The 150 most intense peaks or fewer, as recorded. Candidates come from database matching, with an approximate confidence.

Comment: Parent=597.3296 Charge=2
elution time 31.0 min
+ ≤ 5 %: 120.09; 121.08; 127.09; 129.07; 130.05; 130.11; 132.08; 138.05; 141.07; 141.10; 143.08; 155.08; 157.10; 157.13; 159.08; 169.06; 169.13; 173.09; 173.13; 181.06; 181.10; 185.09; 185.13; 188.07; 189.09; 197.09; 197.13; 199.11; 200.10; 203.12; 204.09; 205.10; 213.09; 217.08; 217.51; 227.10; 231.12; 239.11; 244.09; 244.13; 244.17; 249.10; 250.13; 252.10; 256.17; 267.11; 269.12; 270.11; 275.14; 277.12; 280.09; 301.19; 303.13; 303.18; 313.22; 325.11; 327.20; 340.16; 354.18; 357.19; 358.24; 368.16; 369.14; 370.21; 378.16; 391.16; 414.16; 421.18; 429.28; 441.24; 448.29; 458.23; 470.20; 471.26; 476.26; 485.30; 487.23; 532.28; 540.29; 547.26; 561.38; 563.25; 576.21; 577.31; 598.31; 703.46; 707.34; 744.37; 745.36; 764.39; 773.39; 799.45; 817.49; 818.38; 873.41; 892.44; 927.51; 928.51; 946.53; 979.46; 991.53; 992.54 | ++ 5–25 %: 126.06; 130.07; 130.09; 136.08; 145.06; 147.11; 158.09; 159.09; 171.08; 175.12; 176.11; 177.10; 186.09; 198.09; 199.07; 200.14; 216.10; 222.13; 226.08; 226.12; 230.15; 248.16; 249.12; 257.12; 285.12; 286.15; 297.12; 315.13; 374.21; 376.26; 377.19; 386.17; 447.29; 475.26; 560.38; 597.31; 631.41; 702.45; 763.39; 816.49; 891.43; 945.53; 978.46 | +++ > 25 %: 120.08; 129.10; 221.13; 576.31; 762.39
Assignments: 147.11 [y1] | 248.16 [y2] | 376.26 [y3] | 447.29 [y4] | 560.38 [y5] | 631.41 [y6] | 702.45 [y7] | 816.49 [y8] | 945.53 [y9] | 249.12 [b2] | 378.16 [b3] | 563.25 [b5] | 129.10 [y1-H2O] | 130.09 [y1-NH3] | 230.15 [y2-H2O] | 358.24 [y3-H2O] | 429.28 [y4-H2O] | 221.13 [a2] | 256.17 [internal AAI] | 257.12 [internal NAA] | 297.12 [internal ENA-H2O] | 301.19 [internal AKT] | 313.22 [internal IAK] | 315.13 [internal ENA] | 327.20 [internal AAIA] | 370.21 [internal NAAI] | 386.17 [internal ENAA] | 391.16 [internal FEN] | 120.08 [imm F] | 121.08 [imm F isotope] | 222.13 [a2 isotope] | 250.13 [b2 isotope] | 448.29 [y4 isotope] | 561.38 [y5 isotope] | 703.46 [y7 isotope] | 817.49 [y8 isotope] | 946.53 [y9 isotope]
ID: TFENAAIAKTK
Assignment confidence: 0.99
Formula: C53H88N14O17
Monoisotopic mass: 1192.6452 Da
Matched intensity: 42%
Likely co-fragmented peptide: SGASEWTTAQR/2 at m/z 597.28, with 145.06 [b2] | 175.12 [y1] | 216.10 [b3] | 303.13 [b4] | 303.18 [y2] | 374.21 [y3] | 475.26 [y4] | 576.31 [y5] | 762.39 [y6] | 891.43 [y7] | 978.46 [y8]

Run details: Sample details: material: conidial surface peptides (trypsin shaving); medium: potato dextrose agar. Protease: trypsin. What were the spectra measured on? Q Exactive HF.